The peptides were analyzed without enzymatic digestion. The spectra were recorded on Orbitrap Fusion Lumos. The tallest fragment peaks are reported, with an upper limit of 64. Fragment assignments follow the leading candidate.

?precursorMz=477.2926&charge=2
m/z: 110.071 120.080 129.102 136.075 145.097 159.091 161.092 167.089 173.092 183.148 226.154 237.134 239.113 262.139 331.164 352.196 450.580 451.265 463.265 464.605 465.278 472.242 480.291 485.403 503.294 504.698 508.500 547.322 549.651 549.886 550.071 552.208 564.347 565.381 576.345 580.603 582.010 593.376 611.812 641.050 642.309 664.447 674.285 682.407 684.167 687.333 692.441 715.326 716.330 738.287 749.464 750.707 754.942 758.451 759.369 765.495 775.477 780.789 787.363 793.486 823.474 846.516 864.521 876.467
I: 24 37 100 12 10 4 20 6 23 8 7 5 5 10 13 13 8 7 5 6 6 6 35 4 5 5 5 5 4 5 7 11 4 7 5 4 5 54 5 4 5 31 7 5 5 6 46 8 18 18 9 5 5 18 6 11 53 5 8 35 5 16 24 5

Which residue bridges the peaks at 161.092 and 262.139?
Subtraction gives 101.047, which matches the residue mass of threonine (T) (101.048).

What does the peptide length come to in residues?
The peptide has 9 residues.

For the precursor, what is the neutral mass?
952.571 Da; that is (m/z − 1.00728) times 2.

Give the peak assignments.
110.071: immonium H
161.092: y2
262.139: y3
352.196: internal-LTH
451.265: internal-THLV
463.265: b4-NH3
465.278: internal-LTHL
480.291: b4
565.381: a5
576.345: b5-NH3
593.376: b5
664.447: a6
692.441: b6
765.495: a7
775.477: b7-H2O
793.486: b7
846.516: b8-H2O
864.521: b8

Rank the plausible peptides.
KLTHLVTAA
Conf.: near certain
Not ruled out: -